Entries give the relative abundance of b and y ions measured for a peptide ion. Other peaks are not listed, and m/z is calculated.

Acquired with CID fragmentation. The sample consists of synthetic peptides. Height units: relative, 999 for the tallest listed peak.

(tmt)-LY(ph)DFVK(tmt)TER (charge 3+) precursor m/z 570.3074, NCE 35
175.1190	80	y1
304.1616	30	y2
343.2543	20	b1
381.7372	110	y4(2+)
405.2092	70	y3
431.2714	90	y5(2+)
504.8056	999	y6(2+)
562.3191	10	y7(2+)
586.2839	20	b2
652.8564	210	b6(2+)
683.8339	30	y8(2+)
701.3109	699	b3
703.3802	50	b7(2+)
762.4671	10	y4
767.9016	669	b8(2+)
848.3793	80	b4
947.4477	60	b5

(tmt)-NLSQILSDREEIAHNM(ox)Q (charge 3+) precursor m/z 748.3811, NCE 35
294.1118	25	y2
344.2131	25	b1
408.1548	62	y3
457.2972	12	b2
545.2137	87	y4
572.2642	87	y9(2+)
616.2508	87	y5
628.8616	50	b9(2+)
672.3878	87	b4
673.2937	25	y11(2+)
693.3829	162	b10(2+)
729.3348	75	y6
757.9042	375	b11(2+)
785.4719	50	b5
786.3777	25	y13(2+)
814.4463	599	b12(2+)
850.4070	999	y14(2+)
858.3774	12	y7
893.9230	12	y15(2+)
898.5559	37	b6
918.4943	599	b14(2+)
975.5157	250	b15(2+)
985.5880	12	b7
1100.6149	112	b8
1698.9224	12	b13

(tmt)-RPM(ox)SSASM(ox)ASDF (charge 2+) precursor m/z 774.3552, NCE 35
281.1132	10	y2
386.2713	70	b1
481.7500	10	b7(2+)
555.2677	50	b8(2+)
586.2177	20	y5
590.7863	80	b9(2+)
630.3595	20	b3
634.3022	100	b10(2+)
673.2498	20	y6
691.8157	999	b11(2+)
717.3915	30	b4
744.2869	200	y7
804.4235	10	b5
831.3189	10	y8
875.4606	30	b6
962.4927	20	b7
1109.5281	20	b8
1162.4391	50	y11

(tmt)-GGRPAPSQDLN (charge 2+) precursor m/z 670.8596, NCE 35
426.7481	20	b7(2+)
490.7774	40	b8(2+)
499.2567	50	y9(2+)
500.3142	70	b3
548.2908	999	b9(2+)
597.3670	10	b4
604.8329	190	b10(2+)
841.4050	20	y8
1095.5745	10	b9

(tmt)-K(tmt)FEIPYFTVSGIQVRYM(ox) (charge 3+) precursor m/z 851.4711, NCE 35
294.2177	23	b1(2+)
329.1166	23	y2
367.7519	23	b2(2+)
432.2732	647	b3(2+)
441.7287	11	y7(2+)
485.2177	136	y3
488.8152	534	b4(2+)
537.3416	193	b5(2+)
584.2861	170	y4
585.3028	57	y10(2+)
587.4281	68	b1
618.8733	704	b6(2+)
658.8370	34	y11(2+)
692.4075	545	b7(2+)
712.3447	397	y5
734.4965	931	b2
740.3687	272	y12(2+)
742.9313	704	b8(2+)
788.8951	159	y13(2+)
792.4655	443	b9(2+)
825.4287	238	y6
835.9816	511	b10(2+)
863.5391	216	b3
864.4922	329	b11(2+)
882.4502	522	y7
921.0343	261	b12(2+)
969.4822	999	y8
976.6232	693	b4
985.0636	318	b13(2+)
1034.5978	204	b14(2+)
1068.5507	284	y9
1112.6483	159	b15(2+)
1169.5983	284	y10
1194.1801	45	b16(2+)
1236.7393	79	b6
1316.6667	136	y11
1383.8077	45	b7
1479.7301	45	y12
1484.8553	23	b8
1576.7828	182	y13
1583.9238	11	b9
1689.8669	11	y14

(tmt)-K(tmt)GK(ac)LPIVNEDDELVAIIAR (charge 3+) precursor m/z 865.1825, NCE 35
294.2177	10	b1(2+)
321.7185	40	y6(2+)
359.2401	160	y3
378.2605	20	y7(2+)
407.7812	529	b3(2+)
464.3232	709	b4(2+)
472.3242	110	y4
512.8496	210	b5(2+)
543.3613	310	y5
569.3916	999	b6(2+)
587.4281	60	b1
618.9258	679	b7(2+)
622.3301	10	y11(2+)
642.4297	190	y6
644.4496	100	b2
675.9473	500	b8(2+)
728.8857	60	y13(2+)
740.4686	440	b9(2+)
755.5138	140	y7
797.9821	400	b10(2+)
814.5551	240	b3
833.9542	340	y15(2+)
855.4955	440	b11(2+)
884.5564	230	y8
890.4962	40	y16(2+)
920.0168	579	b12(2+)
927.6392	380	b4
976.5589	470	b13(2+)
999.5833	270	y9
1024.6919	20	b5
1026.0930	320	b14(2+)
1061.6117	450	b15(2+)
1114.6102	260	y10
1118.1537	70	b16(2+)
1137.7760	100	b6
1174.6957	40	b17(2+)
1210.2142	60	b18(2+)
1236.8444	60	b7
1243.6528	80	y11
1357.6958	460	y12
1456.7642	380	y13
1569.8483	20	y14
1666.9010	200	y15
1709.9838	20	b11

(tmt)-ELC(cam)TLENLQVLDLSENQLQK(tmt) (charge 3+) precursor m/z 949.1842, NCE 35
359.2128	69	b1
373.2421	34	y4(2+)
376.2757	999	y1
430.2636	34	y5(2+)
472.2969	138	b2
504.3343	706	y2
538.3009	34	y7(2+)
617.4184	517	y3
632.3275	103	b3
652.3564	155	y9(2+)
708.8984	103	y10(2+)
733.3752	138	b4
745.4769	275	y4
758.4326	103	y11(2+)
822.4619	120	y12(2+)
846.4592	344	b5
859.5199	740	y5
879.0040	120	y13(2+)
936.0254	310	y14(2+)
975.5018	241	b6
988.5625	413	y6
1000.5467	69	y15(2+)
1057.0887	52	y16(2+)
1075.5945	482	y7
1089.5448	241	b7
1107.6125	138	y17(2+)
1187.6279	69	y18(2+)
1188.6786	155	y8
1202.6288	344	b8
1244.1699	120	y19(2+)
1303.7056	189	y9
1330.6874	448	b9
1416.7896	86	y10
1429.7559	224	b10
1515.8580	34	y11
1542.8398	189	b11
1643.9166	17	y12
1657.8668	86	b12
1770.9509	86	b13
1857.9829	17	b14
1987.0255	17	b15

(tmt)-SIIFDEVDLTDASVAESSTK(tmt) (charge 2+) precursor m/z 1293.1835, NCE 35
376.2757	40	y1
430.2863	160	b2
477.3234	60	y2
543.3704	250	b3
564.3555	90	y3
651.3875	310	y4
662.8433	40	y11(2+)
690.4388	170	b4
780.4301	140	y5
805.4657	919	b5
851.4672	380	y6
934.5083	460	b6
950.5356	160	y7
1033.5768	370	b7
1037.5676	280	y8
1108.6047	899	y9
1148.6036	999	b8
1223.6317	310	y10
1261.6877	310	b9
1324.6793	320	y11
1362.7355	130	b10
1437.7634	569	y12
1477.7623	539	b11
1548.7994	160	b12
1552.7904	380	y13
1635.8315	70	b13
1651.8588	180	y14
1734.8999	30	b14
1780.9014	340	y15
1805.9370	60	b15
1895.9283	110	y16
1934.9796	90	b16